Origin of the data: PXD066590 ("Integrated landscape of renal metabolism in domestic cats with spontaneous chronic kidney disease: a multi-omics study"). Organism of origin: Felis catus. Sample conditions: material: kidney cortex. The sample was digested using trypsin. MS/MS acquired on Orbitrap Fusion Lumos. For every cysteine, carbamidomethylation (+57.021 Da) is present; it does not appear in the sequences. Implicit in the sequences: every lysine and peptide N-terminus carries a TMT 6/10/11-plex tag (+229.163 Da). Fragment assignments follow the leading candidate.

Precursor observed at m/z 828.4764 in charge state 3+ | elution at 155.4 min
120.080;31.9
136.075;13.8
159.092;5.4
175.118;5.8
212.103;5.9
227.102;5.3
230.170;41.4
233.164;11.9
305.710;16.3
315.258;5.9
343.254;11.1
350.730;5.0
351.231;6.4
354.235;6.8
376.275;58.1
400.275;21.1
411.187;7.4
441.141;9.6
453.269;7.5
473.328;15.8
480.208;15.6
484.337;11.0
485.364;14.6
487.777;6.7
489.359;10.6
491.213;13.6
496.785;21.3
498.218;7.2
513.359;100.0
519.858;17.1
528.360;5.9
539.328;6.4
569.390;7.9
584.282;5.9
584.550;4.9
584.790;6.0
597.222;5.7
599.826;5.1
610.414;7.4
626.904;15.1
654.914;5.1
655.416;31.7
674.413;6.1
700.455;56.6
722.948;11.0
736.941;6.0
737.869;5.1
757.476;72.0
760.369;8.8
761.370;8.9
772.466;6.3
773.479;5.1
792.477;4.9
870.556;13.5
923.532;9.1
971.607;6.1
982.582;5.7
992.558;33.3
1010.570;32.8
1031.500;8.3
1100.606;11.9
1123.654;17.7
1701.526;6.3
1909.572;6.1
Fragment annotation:
| m/z | ion |
|---|---|
| 376.275 | y1 |
| 489.359 | y2 |
| 700.455 | y4 |
| 350.730 | y4 2+ |
| 757.476 | y5 |
| 870.556 | y6 |
| 1100.606 | y8 |
| 343.254 | b1 |
| 400.275 | b2 |
| 513.359 | b3 |
| 610.414 | b4 |
| 923.532 | b7 |
| 1010.570 | b8 |
| 1123.654 | b9 |
| 992.558 | b8-H2O |
| 315.258 | a1 |
| 485.364 | a3 |
| 982.582 | a8 |
| 212.103 | internal PN |
| 411.187 | internal PPSE |
| 491.213 | internal FLDD |
| 498.218 | internal PPSES |
| 120.080 | imm F |
| 230.170 | cleaved tag |
Best match: LGLPPSESIFLDDLGPNLK
Conf.: 0.99
Also possible: none found
Error: -0.6 ppm; Intensity explained: 62%; Cleavages seen: 13 of 18; Protein: Aminoglycoside phosphotransferase domain-containing protein (ACAD10, A0ABI8ACX2); Protein's organism: Felis catus